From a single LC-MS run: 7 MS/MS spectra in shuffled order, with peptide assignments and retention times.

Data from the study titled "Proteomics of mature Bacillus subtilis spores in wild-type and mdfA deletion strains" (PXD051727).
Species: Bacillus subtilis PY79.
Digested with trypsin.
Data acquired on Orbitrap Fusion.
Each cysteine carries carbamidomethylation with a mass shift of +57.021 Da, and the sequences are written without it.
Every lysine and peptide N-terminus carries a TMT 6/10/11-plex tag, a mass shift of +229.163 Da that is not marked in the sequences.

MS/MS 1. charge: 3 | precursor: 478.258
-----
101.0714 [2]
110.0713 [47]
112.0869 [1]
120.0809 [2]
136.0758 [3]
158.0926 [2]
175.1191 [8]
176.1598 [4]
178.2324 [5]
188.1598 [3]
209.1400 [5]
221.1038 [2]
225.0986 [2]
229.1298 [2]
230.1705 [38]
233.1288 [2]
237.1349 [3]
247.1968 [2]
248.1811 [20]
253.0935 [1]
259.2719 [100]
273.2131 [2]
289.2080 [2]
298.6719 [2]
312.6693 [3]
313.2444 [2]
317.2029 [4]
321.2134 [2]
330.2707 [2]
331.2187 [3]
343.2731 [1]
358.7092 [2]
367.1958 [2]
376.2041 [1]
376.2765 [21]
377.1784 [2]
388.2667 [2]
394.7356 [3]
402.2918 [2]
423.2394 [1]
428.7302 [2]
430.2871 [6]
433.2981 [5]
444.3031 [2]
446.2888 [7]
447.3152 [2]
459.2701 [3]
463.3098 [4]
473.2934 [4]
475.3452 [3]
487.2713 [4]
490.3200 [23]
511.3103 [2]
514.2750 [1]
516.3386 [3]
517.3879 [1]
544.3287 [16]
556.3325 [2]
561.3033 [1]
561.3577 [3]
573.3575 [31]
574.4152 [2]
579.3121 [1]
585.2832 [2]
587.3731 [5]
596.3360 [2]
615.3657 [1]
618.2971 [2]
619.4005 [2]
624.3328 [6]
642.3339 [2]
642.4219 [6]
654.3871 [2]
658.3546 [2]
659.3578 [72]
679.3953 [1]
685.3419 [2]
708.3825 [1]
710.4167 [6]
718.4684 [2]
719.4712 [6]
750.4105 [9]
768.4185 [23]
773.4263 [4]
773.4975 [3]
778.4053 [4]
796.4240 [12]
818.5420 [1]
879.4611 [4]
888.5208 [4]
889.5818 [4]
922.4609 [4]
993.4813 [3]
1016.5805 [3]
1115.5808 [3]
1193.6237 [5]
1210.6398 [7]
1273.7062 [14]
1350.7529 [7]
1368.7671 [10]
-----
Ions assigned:
  110.0713 immonium H
  230.1705 whole tag
  289.2080 a1
  317.2029 b1
  376.2765 y1
  402.2918 a2
  430.2871 b2
  473.2934 y2-NH3
  490.3200 y2
  516.3386 a3
  544.3287 b3
  573.3575 y3-CH4SO
  642.3339 b4-NH3
  659.3578 b4
  710.4167 y4-CH4SO
  768.4185 a5
  778.4053 b5-H2O
  796.4240 b5
Candidate: SINDHM(ox)NK (very high)
tR = 17.7 min

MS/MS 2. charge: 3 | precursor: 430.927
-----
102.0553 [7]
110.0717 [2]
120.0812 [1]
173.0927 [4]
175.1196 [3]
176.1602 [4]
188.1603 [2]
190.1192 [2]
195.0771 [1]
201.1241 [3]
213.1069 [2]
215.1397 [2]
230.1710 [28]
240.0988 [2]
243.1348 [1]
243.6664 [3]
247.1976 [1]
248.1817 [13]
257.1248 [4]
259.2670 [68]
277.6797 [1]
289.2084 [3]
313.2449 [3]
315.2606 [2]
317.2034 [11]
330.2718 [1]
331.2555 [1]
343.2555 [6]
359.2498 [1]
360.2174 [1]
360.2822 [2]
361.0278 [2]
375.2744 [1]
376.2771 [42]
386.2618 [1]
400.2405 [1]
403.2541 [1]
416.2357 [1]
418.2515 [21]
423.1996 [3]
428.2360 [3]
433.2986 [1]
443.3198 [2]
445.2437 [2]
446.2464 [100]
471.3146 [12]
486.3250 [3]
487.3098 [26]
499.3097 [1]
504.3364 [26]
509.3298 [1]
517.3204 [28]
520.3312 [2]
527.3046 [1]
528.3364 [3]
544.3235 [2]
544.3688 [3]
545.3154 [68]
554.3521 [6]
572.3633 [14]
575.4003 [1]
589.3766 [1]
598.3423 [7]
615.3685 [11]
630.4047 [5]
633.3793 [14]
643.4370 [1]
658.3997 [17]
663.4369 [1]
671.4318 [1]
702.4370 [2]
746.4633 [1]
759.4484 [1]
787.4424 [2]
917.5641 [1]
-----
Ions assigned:
  102.0553 immonium E
  215.1397 int. LE-CO
  230.1710 whole tag
  243.1348 int. LE
  289.2084 a1
  317.2034 b1
  359.2498 y1-NH3
  376.2771 y1
  418.2515 a2
  428.2360 b2-H2O
  446.2464 b2
  486.3250 y2-H2O
  487.3098 y2-NH3
  504.3364 y2
  517.3204 a3
  527.3046 b3-H2O
  545.3154 b3
  615.3685 y3-H2O
  630.4047 a4
  633.3793 y3
  658.3997 b4
  746.4633 y4
  759.4484 a5
  787.4424 b5
Candidate: SEVLEQK (very high)
tR = 36.3 min

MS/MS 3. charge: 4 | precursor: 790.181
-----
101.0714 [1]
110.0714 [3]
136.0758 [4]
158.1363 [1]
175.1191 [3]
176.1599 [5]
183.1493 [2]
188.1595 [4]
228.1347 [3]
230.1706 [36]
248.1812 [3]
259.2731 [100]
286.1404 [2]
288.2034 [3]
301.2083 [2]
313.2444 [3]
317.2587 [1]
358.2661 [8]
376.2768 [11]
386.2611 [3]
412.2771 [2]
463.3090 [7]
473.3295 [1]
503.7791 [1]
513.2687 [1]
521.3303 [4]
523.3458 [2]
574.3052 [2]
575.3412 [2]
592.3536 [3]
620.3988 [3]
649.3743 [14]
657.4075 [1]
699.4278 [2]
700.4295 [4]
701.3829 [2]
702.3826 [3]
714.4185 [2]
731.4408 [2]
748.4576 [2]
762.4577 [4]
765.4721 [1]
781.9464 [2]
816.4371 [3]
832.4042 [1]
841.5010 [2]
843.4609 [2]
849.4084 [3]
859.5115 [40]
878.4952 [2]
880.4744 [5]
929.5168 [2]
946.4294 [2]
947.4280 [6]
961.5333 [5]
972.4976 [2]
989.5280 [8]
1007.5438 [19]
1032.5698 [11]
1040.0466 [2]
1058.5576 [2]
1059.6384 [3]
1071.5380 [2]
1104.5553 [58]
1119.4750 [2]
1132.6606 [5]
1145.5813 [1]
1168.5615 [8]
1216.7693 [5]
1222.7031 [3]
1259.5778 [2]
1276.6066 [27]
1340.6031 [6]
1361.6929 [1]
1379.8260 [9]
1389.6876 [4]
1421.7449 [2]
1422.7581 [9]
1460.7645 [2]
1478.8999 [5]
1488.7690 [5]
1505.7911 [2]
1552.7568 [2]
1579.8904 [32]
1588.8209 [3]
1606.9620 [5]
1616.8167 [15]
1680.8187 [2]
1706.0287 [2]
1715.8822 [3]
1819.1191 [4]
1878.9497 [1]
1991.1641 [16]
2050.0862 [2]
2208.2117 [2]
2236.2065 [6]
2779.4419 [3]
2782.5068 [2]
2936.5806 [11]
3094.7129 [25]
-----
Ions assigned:
  101.0714 immonium Q
  136.0758 immonium Y
  230.1706 whole tag
  358.2661 y1-H2O
  376.2768 y1
  412.2771 b2-CH4SO
  463.3090 y2
  575.3412 b3-CH4SO
  592.3536 y3
  649.3743 y4
  731.4408 y9-NH3^2
  762.4577 y5
  841.5010 y6-H2O
  859.5115 y6
  989.5280 b6-CH4SO
  1216.7693 y7
  1379.8260 y8
  1478.8999 y9
  1606.9620 y10
  1706.0287 y11
  1819.1191 y12
  1991.1641 y14
Candidate: M(ox)VYREENGDIVQVYKPIGESK (high)
tR = 68.0 min

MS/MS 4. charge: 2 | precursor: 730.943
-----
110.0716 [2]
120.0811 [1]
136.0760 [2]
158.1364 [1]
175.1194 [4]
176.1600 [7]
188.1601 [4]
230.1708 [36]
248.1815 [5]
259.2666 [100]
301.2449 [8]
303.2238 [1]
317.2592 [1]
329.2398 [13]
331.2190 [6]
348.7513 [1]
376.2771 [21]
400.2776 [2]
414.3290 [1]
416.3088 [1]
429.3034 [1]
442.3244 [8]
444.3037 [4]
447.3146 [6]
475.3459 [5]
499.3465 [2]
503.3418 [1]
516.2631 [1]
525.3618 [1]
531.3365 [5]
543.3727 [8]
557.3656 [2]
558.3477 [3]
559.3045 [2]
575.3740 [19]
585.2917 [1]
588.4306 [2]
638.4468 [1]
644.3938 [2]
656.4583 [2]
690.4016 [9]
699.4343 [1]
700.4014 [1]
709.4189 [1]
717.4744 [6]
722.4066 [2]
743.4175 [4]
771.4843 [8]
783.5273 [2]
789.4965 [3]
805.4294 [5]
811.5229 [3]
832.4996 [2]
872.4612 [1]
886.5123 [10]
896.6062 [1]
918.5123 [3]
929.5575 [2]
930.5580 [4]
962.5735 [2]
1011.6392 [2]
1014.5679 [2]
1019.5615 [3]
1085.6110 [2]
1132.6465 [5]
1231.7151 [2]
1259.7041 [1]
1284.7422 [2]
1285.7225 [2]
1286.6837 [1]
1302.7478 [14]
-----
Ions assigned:
  230.1708 whole tag
  301.2449 a1
  329.2398 b1
  376.2771 y1
  414.3290 a2
  429.3034 y2-H2O
  442.3244 b2
  447.3146 y2
  525.3618 b3-H2O
  543.3727 b3
  557.3656 y3-H2O
  558.3477 y3-NH3
  575.3740 y3
  638.4468 b4-H2O
  656.4583 b4
  690.4016 y4
  771.4843 b5
  805.4294 y5
  886.5123 b6
  918.5123 y6
  1014.5679 b7
  1019.5615 y7
  1085.6110 b8
  1132.6465 y8
Candidate: VLTIDDQAK (very high)
Likely also present: TLSPDEIVK, 2+, precursor 730.44. Ions: b2 444.3037, y2 475.3459, b3 531.3365, y3 588.4306, y4 717.4744, b5 743.4175, y5 832.4996, b6 872.4612, y6 929.5575
tR = 51.7 min

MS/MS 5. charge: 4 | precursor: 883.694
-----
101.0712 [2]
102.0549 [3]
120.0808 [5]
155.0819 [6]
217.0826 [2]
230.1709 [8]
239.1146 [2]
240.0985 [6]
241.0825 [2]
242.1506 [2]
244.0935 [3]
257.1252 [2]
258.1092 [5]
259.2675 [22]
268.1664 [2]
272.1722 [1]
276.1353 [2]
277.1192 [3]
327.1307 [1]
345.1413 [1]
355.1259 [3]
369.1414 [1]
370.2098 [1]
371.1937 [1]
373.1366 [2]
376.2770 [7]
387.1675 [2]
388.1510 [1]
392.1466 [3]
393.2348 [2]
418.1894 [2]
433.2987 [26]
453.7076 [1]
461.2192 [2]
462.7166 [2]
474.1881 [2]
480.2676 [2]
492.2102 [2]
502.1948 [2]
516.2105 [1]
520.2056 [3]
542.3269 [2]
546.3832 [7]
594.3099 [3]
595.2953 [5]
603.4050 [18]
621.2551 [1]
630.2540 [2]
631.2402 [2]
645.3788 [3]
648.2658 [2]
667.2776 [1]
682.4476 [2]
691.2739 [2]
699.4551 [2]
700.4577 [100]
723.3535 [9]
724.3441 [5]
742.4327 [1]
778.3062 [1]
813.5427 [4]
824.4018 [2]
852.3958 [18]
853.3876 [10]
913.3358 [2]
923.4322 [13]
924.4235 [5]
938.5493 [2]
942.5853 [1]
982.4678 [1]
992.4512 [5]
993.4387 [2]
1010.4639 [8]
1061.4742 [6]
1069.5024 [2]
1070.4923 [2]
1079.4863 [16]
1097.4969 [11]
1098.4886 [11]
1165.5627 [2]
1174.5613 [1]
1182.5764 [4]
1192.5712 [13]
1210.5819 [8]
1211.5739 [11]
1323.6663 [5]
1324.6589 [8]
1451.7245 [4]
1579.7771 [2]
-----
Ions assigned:
  101.0712 immonium Q
  102.0549 immonium E
  120.0808 immonium F
  155.0819 int. PG
  217.0826 int. SE
  230.1709 whole tag
  240.0985 int. EQ-H2O
  242.1506 int. IQ
  244.0935 int. NE
  257.1252 int. QQ
  258.1092 int. EQ
  268.1664 int. IPG
  276.1353 int. QF
  277.1192 int. FE
  327.1307 int. SEQ-H2O
  345.1413 int. SEQ
  355.1259 int. NEE-H2O
  370.2098 int. IQQ
  371.1937 int. QEI
  373.1366 int. NEE
  376.2770 y1
  392.1466 int. FED
  393.2348 b1
  433.2987 y2
  474.1881 int. SEQE
  480.2676 b2
  492.2102 int. QFSE
  520.2056 int. QFED
  546.3832 y3
  594.3099 b3
  603.4050 y4
  700.4577 y5
  723.3535 b4
  813.5427 y6
  824.4018 a5
  852.3958 b5
  923.4322 b6
  942.5853 y7
  982.4678 a7
  992.4512 b7-H2O
  993.4387 b7-NH3
  1010.4639 b7
  1069.5024 a8
  1079.4863 b8-H2O
  1097.4969 b8
  1192.5712 b9-H2O
  1210.5819 b9
  1323.6663 b10
  1324.6589 b10 M+1
  1451.7245 b11
  1579.7771 b12
Candidate: YSNEEASSIIQQFEDQFSEQEIPGIGK (very high)
tR = 112.4 min

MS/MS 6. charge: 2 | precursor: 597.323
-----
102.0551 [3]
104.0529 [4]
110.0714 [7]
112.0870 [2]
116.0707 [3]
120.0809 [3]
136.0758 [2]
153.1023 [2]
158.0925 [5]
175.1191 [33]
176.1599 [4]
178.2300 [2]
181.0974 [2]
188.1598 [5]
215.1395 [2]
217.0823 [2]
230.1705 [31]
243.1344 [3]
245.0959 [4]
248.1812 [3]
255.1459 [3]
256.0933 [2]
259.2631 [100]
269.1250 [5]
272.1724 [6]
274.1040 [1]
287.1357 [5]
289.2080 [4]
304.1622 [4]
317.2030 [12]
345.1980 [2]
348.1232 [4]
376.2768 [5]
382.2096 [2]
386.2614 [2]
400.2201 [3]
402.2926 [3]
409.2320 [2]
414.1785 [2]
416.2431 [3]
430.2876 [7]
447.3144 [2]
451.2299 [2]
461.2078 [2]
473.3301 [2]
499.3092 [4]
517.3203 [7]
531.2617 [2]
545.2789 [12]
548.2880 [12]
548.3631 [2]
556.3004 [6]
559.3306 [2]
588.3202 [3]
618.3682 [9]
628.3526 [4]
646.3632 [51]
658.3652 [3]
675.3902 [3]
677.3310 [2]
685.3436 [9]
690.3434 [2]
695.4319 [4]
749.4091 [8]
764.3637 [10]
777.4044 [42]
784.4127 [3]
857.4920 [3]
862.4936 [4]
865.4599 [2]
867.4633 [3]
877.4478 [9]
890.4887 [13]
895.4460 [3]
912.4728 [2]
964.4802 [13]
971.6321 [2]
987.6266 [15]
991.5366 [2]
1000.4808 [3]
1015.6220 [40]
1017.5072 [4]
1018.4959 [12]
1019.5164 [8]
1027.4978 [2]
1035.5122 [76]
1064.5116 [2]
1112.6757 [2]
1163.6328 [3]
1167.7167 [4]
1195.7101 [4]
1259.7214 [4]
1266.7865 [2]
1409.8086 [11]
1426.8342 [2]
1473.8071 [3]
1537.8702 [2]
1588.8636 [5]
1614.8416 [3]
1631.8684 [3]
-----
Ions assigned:
  102.0551 immonium E
  104.0529 immonium M
  112.0870 immonium R-NH3
  158.0925 y1-NH3
  175.1191 y1
  230.1705 whole tag
  287.1357 y2-NH3
  289.2080 a1
  304.1622 y2
  317.2030 b1
  348.1232 int. SEM
  400.2201 y3-NH3
  402.2926 a2
  430.2876 b2
  461.2078 int. ISEM
  499.3092 b3-H2O
  517.3203 b3
  531.2617 y4-NH3
  548.2880 y4
  588.3202 precursor-H2O^2
  618.3682 a4
  628.3526 b4-H2O
  646.3632 b4
  677.3310 y5
  749.4091 a5
  764.3637 y6
  777.4044 b5
  862.4936 a6
  877.4478 y7
  890.4887 b6
Candidate: SISEMLER (very high)
tR = 55.3 min

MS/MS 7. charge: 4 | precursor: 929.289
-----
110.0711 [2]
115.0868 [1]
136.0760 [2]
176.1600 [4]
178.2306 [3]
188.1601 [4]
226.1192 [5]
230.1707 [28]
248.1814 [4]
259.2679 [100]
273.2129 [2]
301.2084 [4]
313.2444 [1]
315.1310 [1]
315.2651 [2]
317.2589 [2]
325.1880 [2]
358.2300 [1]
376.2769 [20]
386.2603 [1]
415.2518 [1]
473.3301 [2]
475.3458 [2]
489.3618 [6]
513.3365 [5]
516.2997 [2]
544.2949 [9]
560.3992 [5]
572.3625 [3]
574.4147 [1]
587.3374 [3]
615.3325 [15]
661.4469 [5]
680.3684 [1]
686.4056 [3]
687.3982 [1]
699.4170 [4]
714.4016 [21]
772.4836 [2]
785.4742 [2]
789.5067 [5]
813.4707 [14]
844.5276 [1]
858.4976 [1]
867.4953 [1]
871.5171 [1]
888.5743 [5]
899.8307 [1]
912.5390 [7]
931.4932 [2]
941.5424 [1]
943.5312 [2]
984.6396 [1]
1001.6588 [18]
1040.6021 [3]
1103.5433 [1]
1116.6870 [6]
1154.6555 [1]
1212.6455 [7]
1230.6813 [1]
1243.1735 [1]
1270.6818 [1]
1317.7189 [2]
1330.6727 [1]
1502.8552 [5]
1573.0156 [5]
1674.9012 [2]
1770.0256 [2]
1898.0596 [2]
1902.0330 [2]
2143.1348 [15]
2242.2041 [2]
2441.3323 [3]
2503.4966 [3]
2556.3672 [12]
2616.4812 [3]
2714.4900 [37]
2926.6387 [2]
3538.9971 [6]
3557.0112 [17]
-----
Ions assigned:
  230.1707 whole tag
  273.2129 a1
  301.2084 b1
  315.1310 int. GGEA
  358.2300 b2
  376.2769 y1
  415.2518 b3
  489.3618 y2
  516.2997 a4
  544.2949 b4
  560.3992 y3
  572.3625 int. DVK
  587.3374 a5
  615.3325 b5
  661.4469 y4
  686.4056 a6
  714.4016 b6
  772.4836 y5-NH3
  785.4742 a7
  789.5067 y5
  813.4707 b7
  888.5743 y6
  912.5390 b8
  984.6396 y7-NH3
  1001.6588 y7
  1040.6021 b9
  1212.6455 b11
  1770.0256 b14
  2143.1348 b17
  2242.2041 b18
Candidate: AGGEAVVVQGDVTKEEDVKNIVQTAIK (very high)
tR = 79.3 min